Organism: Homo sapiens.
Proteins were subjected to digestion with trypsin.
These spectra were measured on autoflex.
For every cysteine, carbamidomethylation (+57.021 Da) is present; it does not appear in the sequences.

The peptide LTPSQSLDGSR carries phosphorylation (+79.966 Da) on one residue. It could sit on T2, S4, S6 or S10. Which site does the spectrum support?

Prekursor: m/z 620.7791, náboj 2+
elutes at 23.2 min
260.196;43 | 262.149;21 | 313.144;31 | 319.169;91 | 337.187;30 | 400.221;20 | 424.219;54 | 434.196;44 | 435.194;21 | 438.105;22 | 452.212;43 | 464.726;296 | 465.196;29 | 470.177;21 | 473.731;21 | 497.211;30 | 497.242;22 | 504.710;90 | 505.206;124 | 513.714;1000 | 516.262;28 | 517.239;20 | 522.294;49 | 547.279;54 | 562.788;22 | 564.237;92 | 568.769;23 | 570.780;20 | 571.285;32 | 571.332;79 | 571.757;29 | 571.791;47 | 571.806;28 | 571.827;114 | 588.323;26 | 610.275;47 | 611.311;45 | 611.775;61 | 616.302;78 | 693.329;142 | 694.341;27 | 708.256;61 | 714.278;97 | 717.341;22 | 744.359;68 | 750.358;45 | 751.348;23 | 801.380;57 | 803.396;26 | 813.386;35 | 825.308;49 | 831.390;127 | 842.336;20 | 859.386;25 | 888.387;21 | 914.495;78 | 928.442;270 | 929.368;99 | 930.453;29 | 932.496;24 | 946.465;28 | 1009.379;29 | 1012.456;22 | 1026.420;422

y6 at 714.278 and y7 at 842.336 will fit S6 but will not fit S4. S6, not T2, is consistent with y9²⁺ at 513.714, y8 at 929.368 and y9 at 1026.420. The evidence from y3 at 319.169, y4 at 434.196 and y5 at 547.279 fits S6 and not S10. S6 is the site: LTPSQS(+79.97)LDGSR.

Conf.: 99%
Assignments: 262.149 = y2 | 319.169 = y3 | 434.196 = y4 | 547.279 = y5 | 714.278 = y6 | 842.336 = y7 | 929.368 = y8 | 1026.420 = y9 | 513.714 = y9²⁺ | 564.237 = y10²⁺ | 616.302 = y6-H3PO4 | 744.359 = y7-H3PO4 | 825.308 = y7-NH3 | 831.390 = y8-H3PO4 | 928.442 = y9-H3PO4 | 464.726 = y9-H3PO4²⁺ | 504.710 = y9-H2O²⁺ | 505.206 = y9-NH3²⁺ | 571.791 = precursor-H3PO4²⁺ | 611.775 = precursor-H2O²⁺ | 708.256 = int PSQS(+79.97)LD